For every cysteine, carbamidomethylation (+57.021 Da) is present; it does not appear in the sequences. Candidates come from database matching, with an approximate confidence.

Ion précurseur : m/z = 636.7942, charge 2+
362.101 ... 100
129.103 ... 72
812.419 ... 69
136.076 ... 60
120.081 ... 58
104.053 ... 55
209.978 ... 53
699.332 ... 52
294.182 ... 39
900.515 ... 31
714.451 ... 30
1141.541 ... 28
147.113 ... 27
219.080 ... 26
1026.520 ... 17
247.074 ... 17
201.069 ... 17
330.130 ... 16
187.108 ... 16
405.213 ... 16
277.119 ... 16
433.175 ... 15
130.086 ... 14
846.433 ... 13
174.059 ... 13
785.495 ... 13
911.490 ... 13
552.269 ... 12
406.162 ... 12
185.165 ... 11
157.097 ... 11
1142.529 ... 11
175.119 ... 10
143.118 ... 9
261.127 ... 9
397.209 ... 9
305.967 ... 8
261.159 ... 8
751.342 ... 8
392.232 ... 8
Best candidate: MDDVIFEEFK
Estimated probability: 99%
Not ruled out: none
Monoisotopic mass: 1271.5744 Da | Bond coverage: 8 of 9 | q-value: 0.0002 | Order not shown by the fragments: none
Peak identities: 104.053 = imm(M), 120.081 = imm(F), 129.103 = y(1)-H2O, 130.086 = y(1)-NH3, 147.113 = y(1), 219.080 = a(2), 247.074 = b(2), 261.159 = int IF, 277.119 = int FE, 294.182 = y(2), 330.130 = int DDV, 362.101 = b(3), 405.213 = y(3)-H2O, 406.162 = int FEE, 552.269 = y(4), 699.332 = y(5), 812.419 = y(6), 911.490 = y(7), 1026.520 = y(8), 1141.541 = y(9)

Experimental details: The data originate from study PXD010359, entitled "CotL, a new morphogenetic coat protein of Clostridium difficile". This sample is of Clostridioides difficile 630 origin. Experimental condition: strain: 630; material: spores; extract: total spore proteins, urea 8 M. Proteins were subjected to digestion with trypsin. Instrument = Q Exactive HF; fragmentation = HCD.